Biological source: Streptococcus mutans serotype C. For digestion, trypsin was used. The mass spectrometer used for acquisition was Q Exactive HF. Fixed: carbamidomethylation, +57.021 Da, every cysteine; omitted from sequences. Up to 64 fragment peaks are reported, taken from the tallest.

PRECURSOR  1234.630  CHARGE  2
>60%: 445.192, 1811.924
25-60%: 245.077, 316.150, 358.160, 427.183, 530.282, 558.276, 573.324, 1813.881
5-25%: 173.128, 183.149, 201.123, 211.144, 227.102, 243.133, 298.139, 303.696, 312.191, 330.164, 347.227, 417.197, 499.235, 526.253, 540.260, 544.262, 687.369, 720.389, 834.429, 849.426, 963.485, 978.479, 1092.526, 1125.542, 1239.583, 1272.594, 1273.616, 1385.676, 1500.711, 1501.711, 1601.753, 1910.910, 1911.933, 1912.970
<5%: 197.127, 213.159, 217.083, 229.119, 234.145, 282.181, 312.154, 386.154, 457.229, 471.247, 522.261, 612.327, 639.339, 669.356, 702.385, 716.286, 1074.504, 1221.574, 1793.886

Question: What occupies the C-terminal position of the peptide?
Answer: Lysine, K.

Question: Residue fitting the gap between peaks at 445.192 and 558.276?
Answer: The separation is 113.084, consistent with leucine or isoleucine (L/I) at residue mass 113.084.

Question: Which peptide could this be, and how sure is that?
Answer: SIDEIVPLTDLFFEEFPELSK [very strong]

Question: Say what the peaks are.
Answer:
- a2, 173.128
- int(PL-CO), 183.149
- int(VP), 197.127
- b2, 201.123
- int(PL), 211.144
- int(IV), 213.159
- int(TD), 217.083
- int(PE), 227.102
- int(ID), 229.119
- y2, 234.145
- int(EI), 243.133
- int(DE), 245.077
- b3-H2O, 298.139
- int(LTD-H2O), 312.154
- int(PLT), 312.191
- b3, 316.150
- int(LTD), 330.164
- y3, 347.227
- int(IDE), 358.160
- a4, 417.197
- b4-H2O, 427.183
- b4, 445.192
- int(DEIV), 457.229
- a5, 530.282
- b5-H2O, 540.260
- b5, 558.276
- y5, 573.324
- b6-H2O, 639.339
- int(PLTDLF), 687.369
- y6-H2O, 702.385
- y6, 720.389
- y7, 849.426
- y8, 978.479
- y9, 1125.542
- y10, 1272.594
- y11, 1385.676
- y12, 1500.711
- y12 M+1, 1501.711
- y13, 1601.753
- y15-H2O, 1793.886
- y15, 1811.924

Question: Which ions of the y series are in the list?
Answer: y2, y3, y5, y6, y7, y8, y9, y10, y11, y12, y13 and y15.